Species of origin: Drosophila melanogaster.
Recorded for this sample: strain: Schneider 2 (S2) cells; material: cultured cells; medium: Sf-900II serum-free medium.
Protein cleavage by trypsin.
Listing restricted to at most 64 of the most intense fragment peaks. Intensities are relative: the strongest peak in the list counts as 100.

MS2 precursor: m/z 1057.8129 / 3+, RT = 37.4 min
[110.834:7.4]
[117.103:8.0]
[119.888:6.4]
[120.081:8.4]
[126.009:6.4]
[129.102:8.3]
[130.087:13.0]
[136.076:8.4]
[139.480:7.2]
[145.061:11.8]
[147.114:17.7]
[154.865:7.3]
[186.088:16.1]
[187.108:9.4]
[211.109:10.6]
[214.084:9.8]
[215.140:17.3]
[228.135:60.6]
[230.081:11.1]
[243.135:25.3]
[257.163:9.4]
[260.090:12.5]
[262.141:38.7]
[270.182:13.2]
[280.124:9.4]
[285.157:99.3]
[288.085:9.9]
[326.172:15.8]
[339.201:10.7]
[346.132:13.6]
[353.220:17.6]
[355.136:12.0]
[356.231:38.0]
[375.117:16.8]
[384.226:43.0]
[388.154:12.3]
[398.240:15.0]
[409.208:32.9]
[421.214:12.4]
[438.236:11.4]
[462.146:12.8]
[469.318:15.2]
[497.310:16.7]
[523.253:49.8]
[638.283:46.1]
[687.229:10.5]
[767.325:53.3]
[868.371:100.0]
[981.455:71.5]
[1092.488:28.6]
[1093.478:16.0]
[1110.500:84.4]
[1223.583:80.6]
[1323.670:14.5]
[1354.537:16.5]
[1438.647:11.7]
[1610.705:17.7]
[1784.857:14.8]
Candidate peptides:
1. VQGVLGGGGGSSSGGSGSSSGDDVIELTEDNFDK 0.90
Modifications: none
Elemental formula: C128H203N37O57
Matched intensity: 79%
Bond coverage: 14 of 33
Source protein: Protein disulfide-isomerase A6 homolog (CaBP1, Q9V438)
Location: 135-168
Neutral mass: 3170.417 Da
Order not fixed by the main ion series: V1-Q2, G6-V24
Ion assignments:
[110.834:7.4] "?"
[117.103:8.0] "?"
[119.888:6.4] "?"
[120.081:8.4] "imm F"
[126.009:6.4] "?"
[129.102:8.3] "y1-H2O"
[130.087:13.0] "y1-NH3"
[136.076:8.4] "?"
[139.480:7.2] "?"
[145.061:11.8] "int. GS"
[147.114:17.7] "y1"
[154.865:7.3] "?"
[186.088:16.1] "int. QG"
[187.108:9.4] "?"
[211.109:10.6] "b2-NH3"
[214.084:9.8] "?"
[215.140:17.3] "int. LT"
[228.135:60.6] "b2"
[230.081:11.1] "?"
[243.135:25.3] "int. IE"
[257.163:9.4] "a3"
[260.090:12.5] "int. SGD"
[262.141:38.7] "y2"
[270.182:13.2] "int. GVL"
[280.124:9.4] "?"
[285.157:99.3] "b3"
[288.085:9.9] "int. GDD"
[326.172:15.8] "?"
[339.201:10.7] "?"
[346.132:13.6] "?"
[353.220:17.6] "?"
[355.136:12.0] "?"
[356.231:38.0] "a4"
[375.117:16.8] "int. SGDD"
[384.226:43.0] "b4"
[388.154:12.3] "?"
[398.240:15.0] "int. QGVL"
[409.208:32.9] "y3"
[421.214:12.4] "?"
[438.236:11.4] "?"
[462.146:12.8] "?"
[469.318:15.2] "a5"
[497.310:16.7] "b5"
[523.253:49.8] "y4"
[638.283:46.1] "y5"
[687.229:10.5] "?"
[767.325:53.3] "y6"
[868.371:100.0] "y7"
[981.455:71.5] "y8"
[1092.488:28.6] "y9-H2O"
[1093.478:16.0] "y9-NH3"
[1110.500:84.4] "y9"
[1223.583:80.6] "y10"
[1323.670:14.5] "?"
[1354.537:16.5] "?"
[1438.647:11.7] "?"
[1610.705:17.7] "?"
[1784.857:14.8] "?"